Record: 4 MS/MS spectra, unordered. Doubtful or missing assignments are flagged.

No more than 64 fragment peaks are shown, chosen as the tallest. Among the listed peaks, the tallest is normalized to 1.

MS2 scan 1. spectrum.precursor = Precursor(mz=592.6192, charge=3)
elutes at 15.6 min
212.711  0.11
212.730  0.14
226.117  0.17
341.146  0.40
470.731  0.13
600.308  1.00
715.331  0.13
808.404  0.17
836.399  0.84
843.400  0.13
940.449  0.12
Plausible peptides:
#1 NTERTPHPQDPAEGAR (highly likely, 90%)
Share of listed intensity explained: 92%
Cleavage: one end was not made by the enzyme
Ions assigned: 600.308 (y6), 836.399 (b7), 341.146 (int. PQD), 226.117 (int. PQ), 808.404 (a7), 715.331 (y7), 470.731 (y9++), 843.400 (y8), 940.449 (y9)

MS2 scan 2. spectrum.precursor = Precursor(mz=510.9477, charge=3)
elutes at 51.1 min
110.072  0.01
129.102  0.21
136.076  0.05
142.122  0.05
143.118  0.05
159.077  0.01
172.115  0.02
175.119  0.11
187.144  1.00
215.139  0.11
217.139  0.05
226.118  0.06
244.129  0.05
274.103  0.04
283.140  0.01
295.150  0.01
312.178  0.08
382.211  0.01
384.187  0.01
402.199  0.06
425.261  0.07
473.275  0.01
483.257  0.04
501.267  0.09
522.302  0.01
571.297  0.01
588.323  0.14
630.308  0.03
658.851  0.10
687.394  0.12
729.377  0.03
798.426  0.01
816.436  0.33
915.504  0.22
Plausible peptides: none found

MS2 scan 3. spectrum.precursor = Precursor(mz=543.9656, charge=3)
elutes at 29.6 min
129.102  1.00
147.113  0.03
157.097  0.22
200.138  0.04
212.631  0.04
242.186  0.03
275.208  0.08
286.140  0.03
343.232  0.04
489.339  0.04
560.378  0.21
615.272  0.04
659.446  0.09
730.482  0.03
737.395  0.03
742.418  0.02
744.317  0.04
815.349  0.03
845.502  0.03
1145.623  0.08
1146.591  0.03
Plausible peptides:
#1 GVEAKN[Deamidated]GQDAVATLKK (highly likely, 85%)
Share of listed intensity explained: 90%
Ions assigned: 129.102 (a2), 157.097 (b2), 560.378 (y5), 659.446 (y6), 1145.623 (y11), 275.208 (y2), 343.232 (int. TLK), 489.339 (y4), 200.138 (int. AK), 147.113 (y1), 730.482 (y7), 286.140 (b3), 845.502 (y8), 242.186 (int. LK), 737.395 (y14++)

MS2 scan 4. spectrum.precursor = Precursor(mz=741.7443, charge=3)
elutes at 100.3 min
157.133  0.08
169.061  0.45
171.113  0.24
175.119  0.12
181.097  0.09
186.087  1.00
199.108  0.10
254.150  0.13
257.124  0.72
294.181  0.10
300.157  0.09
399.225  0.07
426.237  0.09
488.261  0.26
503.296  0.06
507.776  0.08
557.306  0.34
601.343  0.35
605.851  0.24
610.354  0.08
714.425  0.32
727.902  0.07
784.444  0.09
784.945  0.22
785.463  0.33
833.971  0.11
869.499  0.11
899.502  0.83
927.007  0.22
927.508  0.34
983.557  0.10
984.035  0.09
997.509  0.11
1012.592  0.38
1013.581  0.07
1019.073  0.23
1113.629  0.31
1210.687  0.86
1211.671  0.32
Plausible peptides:
#1 GQALDAVILLDVPREESLQR with an M+1 precursor (almost certain, 99%)
Share of listed intensity explained: 46%
Ions assigned: 186.087 (b2), 257.124 (b3), 169.061 (b2-NH3), 557.306 (y9++), 927.508 (y16++ M+1), 1019.073 (y18++), 784.945 (y13++ M+1), 927.007 (y16++), 175.119 (y1), 869.499 (y15++), 833.971 (y14++), 997.509 (y8-NH3), 983.557 (y17++), 300.157 (int. ALD), 784.444 (y13++), 507.776 (y8++), 399.225 (int. LDAV), 727.902 (y12++), 503.296 (y4)

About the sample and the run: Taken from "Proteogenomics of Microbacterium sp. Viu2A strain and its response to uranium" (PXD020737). Material from Microbacterium sp. was analysed. Enzyme: trypsin. Mass spectrometer used: Q Exactive HF.